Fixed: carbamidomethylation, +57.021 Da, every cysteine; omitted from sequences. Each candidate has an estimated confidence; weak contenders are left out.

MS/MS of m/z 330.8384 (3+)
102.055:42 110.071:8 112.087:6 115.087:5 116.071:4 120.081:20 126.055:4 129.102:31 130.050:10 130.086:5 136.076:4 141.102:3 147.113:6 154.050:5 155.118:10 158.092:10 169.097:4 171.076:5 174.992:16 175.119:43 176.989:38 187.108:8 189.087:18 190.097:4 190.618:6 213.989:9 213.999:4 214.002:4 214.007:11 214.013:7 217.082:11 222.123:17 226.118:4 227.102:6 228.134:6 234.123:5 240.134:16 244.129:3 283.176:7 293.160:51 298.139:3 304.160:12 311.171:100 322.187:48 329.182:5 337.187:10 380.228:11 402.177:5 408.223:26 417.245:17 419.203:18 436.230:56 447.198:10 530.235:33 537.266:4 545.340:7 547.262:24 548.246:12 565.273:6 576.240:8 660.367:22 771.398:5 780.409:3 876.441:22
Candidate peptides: {"EKAPENFR": "very strong"}
Mods: none
Theoretical neutral mass: 989.4930 Da
Backbone bonds with an ion: 5 of 7
Precursor neutral mass: 989.493 Da
Annotated peaks: b3-H2O = 311.171 | y3 = 436.230 | y2 = 322.187 | y1 = 175.119 | a1 = 102.055 | b4-H2O = 408.223 | y4-H2O = 547.262 | immonium F = 120.081 | y3-NH3 = 419.203 | b2-H2O = 240.134 | y4-NH3 = 548.246 | y1-NH3 = 158.092 | int PE = 227.102 | y4 = 565.273 | immonium R-NH3 = 112.087 | b3 = 329.182 | int AP = 169.097 | b5-H2O = 537.266 | int APE = 298.139 | int AP-CO = 141.102

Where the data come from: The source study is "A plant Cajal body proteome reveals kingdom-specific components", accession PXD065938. Material from Nicotiana benthamiana was analysed. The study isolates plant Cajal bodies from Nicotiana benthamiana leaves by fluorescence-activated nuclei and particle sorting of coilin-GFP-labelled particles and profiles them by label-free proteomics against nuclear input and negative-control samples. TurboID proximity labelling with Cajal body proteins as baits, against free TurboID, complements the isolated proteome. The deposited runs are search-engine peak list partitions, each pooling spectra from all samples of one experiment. Enzymatic digestion was performed using trypsin. Where isotope peaks gave a fragment's charge, it was converted to its singly charged m/z.